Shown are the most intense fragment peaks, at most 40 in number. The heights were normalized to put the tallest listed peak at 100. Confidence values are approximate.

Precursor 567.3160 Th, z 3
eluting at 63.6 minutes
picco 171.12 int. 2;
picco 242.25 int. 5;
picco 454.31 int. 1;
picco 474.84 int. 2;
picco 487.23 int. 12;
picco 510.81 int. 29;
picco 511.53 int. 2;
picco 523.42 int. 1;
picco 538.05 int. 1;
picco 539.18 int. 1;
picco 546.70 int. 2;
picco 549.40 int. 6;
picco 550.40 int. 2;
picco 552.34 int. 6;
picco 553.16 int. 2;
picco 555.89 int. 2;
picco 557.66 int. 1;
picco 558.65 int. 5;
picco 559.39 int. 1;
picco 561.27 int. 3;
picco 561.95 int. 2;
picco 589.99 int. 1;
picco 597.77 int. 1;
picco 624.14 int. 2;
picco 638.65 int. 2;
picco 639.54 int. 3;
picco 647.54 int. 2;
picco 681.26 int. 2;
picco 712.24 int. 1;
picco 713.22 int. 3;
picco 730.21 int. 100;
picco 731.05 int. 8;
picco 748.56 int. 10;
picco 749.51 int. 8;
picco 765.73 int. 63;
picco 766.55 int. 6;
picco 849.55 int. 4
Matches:
- GLAPDLPEDLYHLIK[Label:13C(6)], probability 85%
Modified residues: a heavy SILAC label on K15; Chemical formula: C73[13C]6H124N18O23; Calculated monoisotopic mass: 1698.9288 Da; Error: -1.5 ppm; Taxon: Homo sapiens; Neutral mass: 1698.926 Da; Residues whose order the peaks leave open: G1-L2, P4-K15
Ion assignments: 730.21 = y12(2+) | 765.73 = y13(2+) | 487.23 = y12(3+) | 549.40 = b6-H2O | 242.25 = b3 | 561.27 = p-H2O(3+) | 550.40 = b6-H2O isotope

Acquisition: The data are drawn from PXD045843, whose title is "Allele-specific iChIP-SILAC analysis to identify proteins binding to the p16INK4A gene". The sample is from Homo sapiens. Protein cleavage by trypsin. Instrument = LTQ Orbitrap Velos; fragmentation = CID. Expect fragment mass errors of up to 0.5 m/z.